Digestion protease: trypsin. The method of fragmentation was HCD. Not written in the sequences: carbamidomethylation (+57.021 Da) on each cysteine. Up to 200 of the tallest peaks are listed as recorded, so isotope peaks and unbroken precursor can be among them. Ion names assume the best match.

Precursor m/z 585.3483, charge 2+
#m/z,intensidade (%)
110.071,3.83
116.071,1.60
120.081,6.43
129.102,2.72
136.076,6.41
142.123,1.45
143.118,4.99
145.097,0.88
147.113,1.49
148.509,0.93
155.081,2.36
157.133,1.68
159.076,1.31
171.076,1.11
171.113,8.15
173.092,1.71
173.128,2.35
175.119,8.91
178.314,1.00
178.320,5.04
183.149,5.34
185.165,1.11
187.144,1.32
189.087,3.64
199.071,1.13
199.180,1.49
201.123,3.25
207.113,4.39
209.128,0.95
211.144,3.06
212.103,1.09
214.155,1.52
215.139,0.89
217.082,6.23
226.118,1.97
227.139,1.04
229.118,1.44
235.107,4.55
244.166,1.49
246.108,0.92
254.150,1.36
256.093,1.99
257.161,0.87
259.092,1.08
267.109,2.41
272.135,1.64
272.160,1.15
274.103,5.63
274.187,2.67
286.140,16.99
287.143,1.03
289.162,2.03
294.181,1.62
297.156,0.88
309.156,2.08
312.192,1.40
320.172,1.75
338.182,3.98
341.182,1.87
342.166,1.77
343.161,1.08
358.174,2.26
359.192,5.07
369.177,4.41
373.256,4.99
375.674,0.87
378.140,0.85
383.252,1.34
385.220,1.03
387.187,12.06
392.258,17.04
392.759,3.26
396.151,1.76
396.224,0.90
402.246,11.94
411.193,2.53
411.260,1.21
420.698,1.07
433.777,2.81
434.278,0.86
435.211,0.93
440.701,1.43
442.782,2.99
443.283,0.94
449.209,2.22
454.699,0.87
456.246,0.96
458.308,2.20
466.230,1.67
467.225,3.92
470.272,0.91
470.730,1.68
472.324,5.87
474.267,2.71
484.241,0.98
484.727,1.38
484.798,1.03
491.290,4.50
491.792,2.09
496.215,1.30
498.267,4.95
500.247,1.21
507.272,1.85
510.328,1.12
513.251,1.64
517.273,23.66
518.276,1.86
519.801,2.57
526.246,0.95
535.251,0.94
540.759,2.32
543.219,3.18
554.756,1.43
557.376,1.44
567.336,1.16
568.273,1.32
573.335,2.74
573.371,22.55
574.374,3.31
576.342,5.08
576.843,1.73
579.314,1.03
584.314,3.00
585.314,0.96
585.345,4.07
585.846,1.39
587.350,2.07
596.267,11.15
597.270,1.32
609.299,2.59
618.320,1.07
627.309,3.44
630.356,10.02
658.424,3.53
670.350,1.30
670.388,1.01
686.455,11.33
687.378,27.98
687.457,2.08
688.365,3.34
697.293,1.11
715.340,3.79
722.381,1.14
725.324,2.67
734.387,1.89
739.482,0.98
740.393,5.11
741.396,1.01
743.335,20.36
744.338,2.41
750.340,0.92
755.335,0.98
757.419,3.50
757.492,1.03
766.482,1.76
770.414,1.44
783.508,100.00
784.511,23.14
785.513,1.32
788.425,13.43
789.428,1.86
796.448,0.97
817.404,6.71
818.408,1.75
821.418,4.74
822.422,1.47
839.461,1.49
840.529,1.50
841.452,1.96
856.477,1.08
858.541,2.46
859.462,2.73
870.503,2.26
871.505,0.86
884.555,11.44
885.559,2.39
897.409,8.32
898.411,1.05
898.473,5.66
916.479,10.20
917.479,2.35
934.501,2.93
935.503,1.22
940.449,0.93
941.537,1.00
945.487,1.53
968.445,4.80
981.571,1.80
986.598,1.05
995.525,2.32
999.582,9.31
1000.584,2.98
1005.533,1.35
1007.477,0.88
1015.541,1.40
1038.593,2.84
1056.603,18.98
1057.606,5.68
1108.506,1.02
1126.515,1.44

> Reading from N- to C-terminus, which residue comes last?
R (arginine).

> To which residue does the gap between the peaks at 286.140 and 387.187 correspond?
The step is 101.047; threonine (T) has residue mass 101.048 and matches it.

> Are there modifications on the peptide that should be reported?
No modifications to list.

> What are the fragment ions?
mz,ion
143.12,a2
171.11,b2
173.13,int(TV-28)
175.12,y1
183.15,int(PI-28)
187.14,int(IT-28)
189.09,int(DT-28)
199.07,int(DT-18)
201.12,int(TV)
211.14,int(PI)
215.14,int(IT)
217.08,int(DT)
256.09,int(GDT-18)
257.16,y2-17
274.10,int(GDT)
274.19,y2
286.14,b3
287.14,b3 iso1
294.18,int(TPI-18)
312.19,int(TPI)
359.19,a4
369.18,b4-18
373.26,y3
383.25,y7-18(2+)
387.19,b4
392.26,y7(2+)
392.76,y7(2+) iso1
411.26,int(PITV)
433.78,y8-18(2+)
434.28,y8-18(2+) iso1
442.78,y8(2+)
443.28,y8(2+) iso1
456.25,a5
466.23,b5-18
472.32,y4
484.24,b5
491.29,y9-18(2+)
491.79,y9-18(2+) iso1
510.33,int(PITVV)
519.80,y10-18(2+)
573.37,y5
574.37,y5 iso1
576.34,parent-18(2+)
576.84,parent-18(2+) iso1
579.31,b6-18
585.35,parent(2+)
585.85,parent(2+) iso1
686.46,y6
687.46,y6 iso1
766.48,y7-17
783.51,y7
784.51,y7 iso1
785.51,y7 iso2
884.56,y8
885.56,y8 iso1
981.57,y9-18
999.58,y9
1000.58,y9 iso1
1038.59,y10-18
1056.60,y10
1057.61,y10 iso1

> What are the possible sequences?
LGDTPITVVVR (99%)

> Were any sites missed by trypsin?
The peptide contains none.

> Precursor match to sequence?
The m/z calculates to 585.3481, so the error is +0.4 ppm.

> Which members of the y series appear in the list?
y1, y2, y3, y4, y5, y6, y7, y8, y9 and y10.

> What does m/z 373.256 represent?
The m/z 373.256 peak is y3, meaning the last 3 residues (VVR), charge 1+.